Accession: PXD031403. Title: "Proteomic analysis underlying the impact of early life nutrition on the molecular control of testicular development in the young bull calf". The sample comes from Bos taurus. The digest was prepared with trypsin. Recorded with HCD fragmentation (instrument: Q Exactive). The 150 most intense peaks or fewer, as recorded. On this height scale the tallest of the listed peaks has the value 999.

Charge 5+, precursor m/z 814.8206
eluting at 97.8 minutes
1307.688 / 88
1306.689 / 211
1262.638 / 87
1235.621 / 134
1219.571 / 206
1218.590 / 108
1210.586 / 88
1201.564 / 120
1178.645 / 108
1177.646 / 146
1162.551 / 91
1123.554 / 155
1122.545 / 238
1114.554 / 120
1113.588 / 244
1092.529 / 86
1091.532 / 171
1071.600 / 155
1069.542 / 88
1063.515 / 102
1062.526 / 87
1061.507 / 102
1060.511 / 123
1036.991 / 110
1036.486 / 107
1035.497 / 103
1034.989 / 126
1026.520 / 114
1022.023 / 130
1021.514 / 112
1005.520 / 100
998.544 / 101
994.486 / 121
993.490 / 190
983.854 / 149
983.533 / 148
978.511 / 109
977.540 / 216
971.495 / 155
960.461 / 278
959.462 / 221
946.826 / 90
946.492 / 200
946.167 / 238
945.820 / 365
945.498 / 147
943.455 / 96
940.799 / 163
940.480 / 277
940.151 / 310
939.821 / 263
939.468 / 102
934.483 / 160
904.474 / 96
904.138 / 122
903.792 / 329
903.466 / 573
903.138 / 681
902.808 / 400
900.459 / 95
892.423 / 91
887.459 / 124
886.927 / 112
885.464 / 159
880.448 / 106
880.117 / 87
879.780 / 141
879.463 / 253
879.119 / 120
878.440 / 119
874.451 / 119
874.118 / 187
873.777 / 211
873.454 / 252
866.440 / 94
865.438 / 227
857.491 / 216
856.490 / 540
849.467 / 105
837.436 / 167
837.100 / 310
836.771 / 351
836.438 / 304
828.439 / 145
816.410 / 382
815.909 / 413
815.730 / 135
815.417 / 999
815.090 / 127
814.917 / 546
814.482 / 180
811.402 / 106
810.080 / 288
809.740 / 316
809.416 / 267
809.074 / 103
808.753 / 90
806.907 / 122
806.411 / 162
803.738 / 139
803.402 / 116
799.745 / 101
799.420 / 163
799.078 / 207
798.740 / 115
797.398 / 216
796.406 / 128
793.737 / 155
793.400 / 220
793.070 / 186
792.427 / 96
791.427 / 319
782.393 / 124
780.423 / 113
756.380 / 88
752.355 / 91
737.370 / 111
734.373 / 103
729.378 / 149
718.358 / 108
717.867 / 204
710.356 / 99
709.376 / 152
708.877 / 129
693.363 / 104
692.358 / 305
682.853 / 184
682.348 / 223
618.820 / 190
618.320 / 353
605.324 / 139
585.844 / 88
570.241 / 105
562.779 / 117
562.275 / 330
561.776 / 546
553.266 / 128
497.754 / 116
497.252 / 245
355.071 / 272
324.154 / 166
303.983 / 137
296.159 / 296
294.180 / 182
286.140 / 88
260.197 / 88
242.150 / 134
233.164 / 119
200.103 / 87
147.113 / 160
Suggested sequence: KLHDEEIQELQAQIQEQHVQIDMDVSKPDLTAALR selected as M+1
Posterior probability: 65%
Other contenders: KLHDEEIQELQAQIQEQHVQ(+0.98)IDMDVSKPDLTAALR 20%
Deamidation and a 13C precursor both add about 1 Da.
Neutral mass: 4069.067 Da (M+1 peak)
Annotated peaks for the leading candidate: 497.252: b8^2, 497.754: b8^2 iso1, 553.266: b9-17^2, 561.776: b9^2, 562.275: b9^2 iso1, 562.779: b9^2 iso2, 585.844: y11^2, 618.320: b10^2, 618.820: b10^2 iso1, 682.348: b11^2, 682.853: b11^2 iso1, 708.877: y13^2, 709.376: y13^2 iso1, 717.867: b12^2, 752.355: b6, 798.740: y21^3, 799.078: y21^3 iso1, 809.074: b20^3, 836.438: y22^3, 836.771: y22^3 iso1, 837.100: y22^3 iso2, 837.436: y22^3 iso3, 856.490: y8, 857.491: y8 iso1, 865.438: b7, 866.440: b7 iso1, 878.440: y16-17^2, 879.119: y23^3, 902.808: y24^3, 903.138: y24^3 iso1, 903.466: y24^3 iso2, 903.792: y24^3 iso3, 945.498: y25^3, 993.490: b8, 994.486: b8 iso1, 1071.600: y10, 1122.545: b9, 1123.554: b9 iso1, 1218.590: b10-17, 1235.621: b10